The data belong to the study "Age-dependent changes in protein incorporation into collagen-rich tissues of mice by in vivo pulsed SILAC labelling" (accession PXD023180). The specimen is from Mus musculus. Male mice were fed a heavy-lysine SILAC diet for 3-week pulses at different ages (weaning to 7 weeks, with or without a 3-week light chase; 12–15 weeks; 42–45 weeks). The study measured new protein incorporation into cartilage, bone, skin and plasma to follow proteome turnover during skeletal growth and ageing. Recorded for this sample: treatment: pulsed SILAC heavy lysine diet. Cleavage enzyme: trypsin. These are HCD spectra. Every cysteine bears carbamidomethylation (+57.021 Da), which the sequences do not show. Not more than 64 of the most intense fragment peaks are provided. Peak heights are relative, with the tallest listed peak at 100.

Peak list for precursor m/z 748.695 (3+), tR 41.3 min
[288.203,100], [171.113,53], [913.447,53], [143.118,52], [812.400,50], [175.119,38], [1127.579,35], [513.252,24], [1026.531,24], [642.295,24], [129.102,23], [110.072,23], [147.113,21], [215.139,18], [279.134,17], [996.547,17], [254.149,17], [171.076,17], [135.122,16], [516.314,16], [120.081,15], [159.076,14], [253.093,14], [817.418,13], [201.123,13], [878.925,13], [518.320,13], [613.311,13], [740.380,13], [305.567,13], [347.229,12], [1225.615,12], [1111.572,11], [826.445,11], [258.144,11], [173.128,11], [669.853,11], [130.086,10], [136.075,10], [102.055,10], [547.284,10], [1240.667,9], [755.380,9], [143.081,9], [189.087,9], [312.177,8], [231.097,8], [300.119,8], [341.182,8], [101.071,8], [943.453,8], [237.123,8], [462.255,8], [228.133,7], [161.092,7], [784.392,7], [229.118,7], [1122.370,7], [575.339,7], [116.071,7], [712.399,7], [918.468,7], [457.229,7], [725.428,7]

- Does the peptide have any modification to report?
  Negative.

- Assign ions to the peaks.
  175.119: y_1 +R, 312.177: y_2 +H, 513.252: y_4 +SN, 642.295: y_5 +E, 755.380: y_6 +L, 812.400: y_7 +G, 913.447: y_8 +T, 457.229: y_8^2+, 1026.531: y_9 +L, 1127.579: y_10 +T, 1240.667: y_11 +I, 878.925: y_16^2+, 943.453: y_17^2+ +E, 171.113: b_2 +VA, 258.144: b_3 +S, 784.392: y_14-17^2+, 341.182: b_4-18, 143.118: a_2, 159.076: int. AS, 161.092: int. ST-28, 171.076: int. ST-18, 189.087: int. ST, 201.123: int. DI-28, 215.139: int. IT, 229.118: int. DI, 231.097: int. TE, 101.071: Q immonium, 102.055: E immonium, 110.072: H immonium

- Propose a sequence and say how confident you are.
  VASTEGDQTDITLTGLESNHR, 99%